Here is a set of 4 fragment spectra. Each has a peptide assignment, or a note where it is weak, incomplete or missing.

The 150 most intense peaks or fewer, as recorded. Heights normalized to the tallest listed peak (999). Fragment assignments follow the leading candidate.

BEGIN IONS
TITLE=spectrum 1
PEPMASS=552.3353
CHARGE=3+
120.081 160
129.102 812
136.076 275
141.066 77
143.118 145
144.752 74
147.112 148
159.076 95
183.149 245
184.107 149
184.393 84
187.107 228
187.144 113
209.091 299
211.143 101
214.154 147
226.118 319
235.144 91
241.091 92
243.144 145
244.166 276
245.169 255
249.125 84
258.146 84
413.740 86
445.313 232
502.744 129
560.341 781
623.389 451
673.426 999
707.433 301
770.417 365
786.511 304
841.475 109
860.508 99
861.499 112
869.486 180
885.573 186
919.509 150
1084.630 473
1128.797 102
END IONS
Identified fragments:
y1 +K: 147.112
y8: 885.573
b2 +IP: 211.143
b7: 770.417
y1-H2O: 129.102
a2: 183.149
Call: IPMDSLLKNKLAALK [0.30]

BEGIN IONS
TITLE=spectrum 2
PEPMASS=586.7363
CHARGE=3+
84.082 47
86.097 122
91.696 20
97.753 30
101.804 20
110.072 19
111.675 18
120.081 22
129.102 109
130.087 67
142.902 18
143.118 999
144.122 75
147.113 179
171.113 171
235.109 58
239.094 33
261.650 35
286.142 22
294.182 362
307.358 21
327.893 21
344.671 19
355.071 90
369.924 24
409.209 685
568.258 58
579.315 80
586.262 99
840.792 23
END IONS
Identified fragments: -
Call: no reliable match

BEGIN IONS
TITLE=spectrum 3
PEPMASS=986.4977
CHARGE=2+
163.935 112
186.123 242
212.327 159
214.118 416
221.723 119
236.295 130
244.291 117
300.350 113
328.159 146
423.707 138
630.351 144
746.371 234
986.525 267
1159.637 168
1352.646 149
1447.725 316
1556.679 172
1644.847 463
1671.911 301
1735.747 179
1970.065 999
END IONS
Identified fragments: -
Call: unidentified

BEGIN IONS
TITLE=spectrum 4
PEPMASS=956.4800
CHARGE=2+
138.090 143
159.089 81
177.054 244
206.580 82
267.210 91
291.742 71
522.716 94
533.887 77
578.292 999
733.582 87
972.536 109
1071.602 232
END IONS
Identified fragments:
y8: 972.536
y9 +V: 1071.602
Call: EEFGYTNVMQVPKLEK [0.60]

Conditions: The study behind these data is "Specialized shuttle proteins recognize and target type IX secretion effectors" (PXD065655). The sample is from Flavobacterium johnsoniae. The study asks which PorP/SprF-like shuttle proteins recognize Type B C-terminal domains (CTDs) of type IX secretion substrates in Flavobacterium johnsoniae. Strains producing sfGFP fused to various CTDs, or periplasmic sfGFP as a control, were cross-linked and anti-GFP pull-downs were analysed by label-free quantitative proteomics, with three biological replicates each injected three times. Proteins were cut into peptides with trypsin. The instrument used was Q Exactive Plus. Processing: isotope clusters collapsed and converted to charge 1; other peaks left as measured.